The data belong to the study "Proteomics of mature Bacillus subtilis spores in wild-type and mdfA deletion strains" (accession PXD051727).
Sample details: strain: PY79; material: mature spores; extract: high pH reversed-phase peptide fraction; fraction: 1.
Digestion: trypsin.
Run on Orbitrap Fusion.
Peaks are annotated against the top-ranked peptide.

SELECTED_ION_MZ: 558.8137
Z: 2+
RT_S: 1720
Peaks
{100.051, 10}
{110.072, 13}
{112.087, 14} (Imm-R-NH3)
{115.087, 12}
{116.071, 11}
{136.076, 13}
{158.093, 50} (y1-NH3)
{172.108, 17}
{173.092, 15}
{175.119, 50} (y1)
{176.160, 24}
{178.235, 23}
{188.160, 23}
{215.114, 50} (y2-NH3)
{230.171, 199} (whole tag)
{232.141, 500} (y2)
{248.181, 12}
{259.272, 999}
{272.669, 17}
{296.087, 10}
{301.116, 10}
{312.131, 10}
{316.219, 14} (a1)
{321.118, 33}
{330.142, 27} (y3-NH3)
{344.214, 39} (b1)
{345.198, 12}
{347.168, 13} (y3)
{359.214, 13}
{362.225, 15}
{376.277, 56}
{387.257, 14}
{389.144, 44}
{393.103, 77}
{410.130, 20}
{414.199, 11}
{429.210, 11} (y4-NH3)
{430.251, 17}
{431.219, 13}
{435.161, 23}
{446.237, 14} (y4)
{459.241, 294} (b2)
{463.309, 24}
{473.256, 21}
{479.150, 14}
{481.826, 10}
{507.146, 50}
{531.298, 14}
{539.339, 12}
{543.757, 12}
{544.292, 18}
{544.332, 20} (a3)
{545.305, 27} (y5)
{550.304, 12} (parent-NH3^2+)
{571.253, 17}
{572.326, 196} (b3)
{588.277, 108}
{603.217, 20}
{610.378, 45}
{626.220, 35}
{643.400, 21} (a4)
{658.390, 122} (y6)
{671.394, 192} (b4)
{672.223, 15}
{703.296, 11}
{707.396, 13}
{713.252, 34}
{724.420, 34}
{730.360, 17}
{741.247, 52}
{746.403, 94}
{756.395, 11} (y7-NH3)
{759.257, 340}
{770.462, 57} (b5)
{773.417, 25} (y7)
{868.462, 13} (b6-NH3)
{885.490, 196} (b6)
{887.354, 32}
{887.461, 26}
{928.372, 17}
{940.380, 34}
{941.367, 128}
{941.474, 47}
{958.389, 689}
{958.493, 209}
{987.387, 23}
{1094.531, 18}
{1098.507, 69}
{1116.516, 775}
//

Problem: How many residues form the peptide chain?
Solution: Number of residues: 8.

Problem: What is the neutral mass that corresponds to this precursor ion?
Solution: 1115.613 Da, the result of (m/z minus 1.00728) times 2.

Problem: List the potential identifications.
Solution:
1. [TMT6plex]-NDIVVDGR [very high, 99%]